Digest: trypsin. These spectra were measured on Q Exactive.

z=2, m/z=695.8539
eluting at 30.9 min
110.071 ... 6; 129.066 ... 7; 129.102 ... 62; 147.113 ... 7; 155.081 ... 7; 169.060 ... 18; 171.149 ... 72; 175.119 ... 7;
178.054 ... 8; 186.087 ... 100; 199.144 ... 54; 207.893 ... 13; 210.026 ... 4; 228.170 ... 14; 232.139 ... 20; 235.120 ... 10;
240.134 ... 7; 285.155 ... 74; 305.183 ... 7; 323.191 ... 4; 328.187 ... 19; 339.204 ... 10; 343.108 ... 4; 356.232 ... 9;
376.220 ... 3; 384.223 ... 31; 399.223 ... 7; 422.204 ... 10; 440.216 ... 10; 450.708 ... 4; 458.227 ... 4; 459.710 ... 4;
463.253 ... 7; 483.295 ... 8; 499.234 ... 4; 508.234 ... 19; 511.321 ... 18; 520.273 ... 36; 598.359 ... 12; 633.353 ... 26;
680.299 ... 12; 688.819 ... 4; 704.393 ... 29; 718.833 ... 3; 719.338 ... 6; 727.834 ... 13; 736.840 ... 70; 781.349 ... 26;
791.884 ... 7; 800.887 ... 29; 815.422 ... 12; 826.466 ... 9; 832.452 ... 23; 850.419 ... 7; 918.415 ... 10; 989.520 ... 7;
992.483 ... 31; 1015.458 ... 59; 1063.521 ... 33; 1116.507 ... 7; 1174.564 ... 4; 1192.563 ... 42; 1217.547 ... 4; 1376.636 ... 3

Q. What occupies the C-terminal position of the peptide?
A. The residue is lysine (K).

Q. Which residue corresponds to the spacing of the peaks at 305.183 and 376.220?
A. The difference is 71.037, which corresponds to alanine (A), residue mass 71.037.

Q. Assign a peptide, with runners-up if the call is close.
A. VVEAC[+57.0215]QALGSAGTK (confidence 99%)

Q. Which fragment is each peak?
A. y(1)-H2O = 129.102 | y(1) = 147.113 | a(2) = 171.149 | b(2) = 199.144 | y(3) = 305.183 | b(3) = 328.187 | y(4) = 376.220 | b(4) = 399.223 | y(5) = 463.253 | y(6) = 520.273 | y(7) = 633.353 | y(8) = 704.393 | y(9)-NH3 = 815.422 | y(9) = 832.452 | y(10) = 992.483 | y(11) = 1063.521 | y(12) = 1192.563

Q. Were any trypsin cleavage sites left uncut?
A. It has none.

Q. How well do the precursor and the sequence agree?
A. m/z calculated: 695.8534. Resulting error: +0.7 ppm.

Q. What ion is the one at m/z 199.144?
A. Assignment for m/z 199.144: b(2), i.e. the first 2 residues (VV), charge 1+.

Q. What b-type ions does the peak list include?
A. b2, b3 and b4.